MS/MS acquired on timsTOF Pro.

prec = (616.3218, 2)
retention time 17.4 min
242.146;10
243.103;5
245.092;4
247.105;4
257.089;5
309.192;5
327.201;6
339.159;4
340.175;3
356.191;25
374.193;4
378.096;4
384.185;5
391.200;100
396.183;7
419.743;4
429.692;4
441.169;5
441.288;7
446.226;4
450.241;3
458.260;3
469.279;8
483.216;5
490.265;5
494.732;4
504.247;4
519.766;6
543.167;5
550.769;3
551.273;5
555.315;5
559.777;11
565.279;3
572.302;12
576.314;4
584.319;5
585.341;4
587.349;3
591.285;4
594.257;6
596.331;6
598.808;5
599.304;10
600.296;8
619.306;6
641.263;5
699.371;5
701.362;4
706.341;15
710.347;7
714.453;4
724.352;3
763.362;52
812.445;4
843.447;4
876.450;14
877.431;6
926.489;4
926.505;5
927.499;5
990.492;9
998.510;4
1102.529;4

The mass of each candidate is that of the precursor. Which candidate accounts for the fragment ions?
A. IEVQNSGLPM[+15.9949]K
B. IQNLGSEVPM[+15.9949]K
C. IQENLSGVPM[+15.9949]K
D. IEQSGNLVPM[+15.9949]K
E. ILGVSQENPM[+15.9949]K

B

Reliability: near certain, 98%
Fragment assignments: 391.200 y3, 763.362 y7, 356.191 b3, 706.341 y6, 876.450 y8, 559.777 y10²⁺, 242.146 b2, 990.492 y9, 469.279 b4, 619.306 y5, 327.201 y3-CH4SO, 551.273 y10-NH3²⁺, 555.315 y5-CH4SO, 584.319 precursor-CH4SO²⁺, 490.265 y4, 926.489 y9-CH4SO, 812.445 y8-CH4SO, 245.092 int PM[+15.9949], 550.769 y10-H2O²⁺, 724.352 b7-H2O